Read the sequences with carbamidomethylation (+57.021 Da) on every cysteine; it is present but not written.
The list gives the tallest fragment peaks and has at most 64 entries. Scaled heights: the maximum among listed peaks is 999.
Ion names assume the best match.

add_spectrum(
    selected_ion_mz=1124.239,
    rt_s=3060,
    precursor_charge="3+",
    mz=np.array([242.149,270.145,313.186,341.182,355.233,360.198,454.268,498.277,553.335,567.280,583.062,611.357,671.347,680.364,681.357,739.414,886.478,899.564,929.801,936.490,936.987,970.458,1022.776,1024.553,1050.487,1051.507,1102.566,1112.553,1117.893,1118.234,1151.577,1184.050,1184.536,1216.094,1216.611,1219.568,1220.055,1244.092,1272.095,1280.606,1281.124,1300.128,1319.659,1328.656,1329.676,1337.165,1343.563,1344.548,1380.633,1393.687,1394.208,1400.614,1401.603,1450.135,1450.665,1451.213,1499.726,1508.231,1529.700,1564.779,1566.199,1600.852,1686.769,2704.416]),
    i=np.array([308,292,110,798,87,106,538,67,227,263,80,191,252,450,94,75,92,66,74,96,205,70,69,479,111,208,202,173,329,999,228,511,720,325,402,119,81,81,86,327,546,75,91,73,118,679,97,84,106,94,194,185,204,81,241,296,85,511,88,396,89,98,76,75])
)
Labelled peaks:
* 242.149 = b2
* 355.233 = b3
* 567.280 = b5-NH3
* 611.357 = y5
* 680.364 = b6-NH3
* 739.414 = y6
* 886.478 = y7
* 936.490 = y16(2+)
* 936.987 = y16(2+) 13C
* 1102.566 = y9
* 1117.893 = prec-H2O(3+)
* 1118.234 = prec-NH3(3+)
* 1151.577 = y20(2+)
* 1216.094 = y21(2+)
* 1272.095 = y22-NH3(2+)
* 1280.606 = y22(2+)
* 1328.656 = y23-NH3(2+)
* 1329.676 = y11
* 1337.165 = y23(2+)
* 1393.687 = y24(2+)
* 1499.726 = y26-NH3(2+)
* 1508.231 = y26(2+)
* 1564.779 = y27(2+)
* 1600.852 = y14
Best match: QLIDNILEESDIDRDGTINLSEFQHVISR isolated at M+1, 90%
Modifications: none
Formula: C144H233N41O52
Theoretical neutral mass: 3368.6848 Da
Intensity explained: 43%
Cleavages seen: 14 of 28
From protein: Calcium and integrin-binding protein 1 (CIB1, Q99828)
Protein positions: 151-179
Protein's organism: Homo sapiens
Neutral mass: 3369.695 Da (M+1 peak)

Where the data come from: The analysed material came from Homo sapiens. Sample conditions: run type: fraction series; strain: MHCC97H; material: cells; health: hepatocellular carcinoma; method: Q Exactive, data-dependent LC-MS/MS; fraction: fraction 10. Acquired with HCD fragmentation.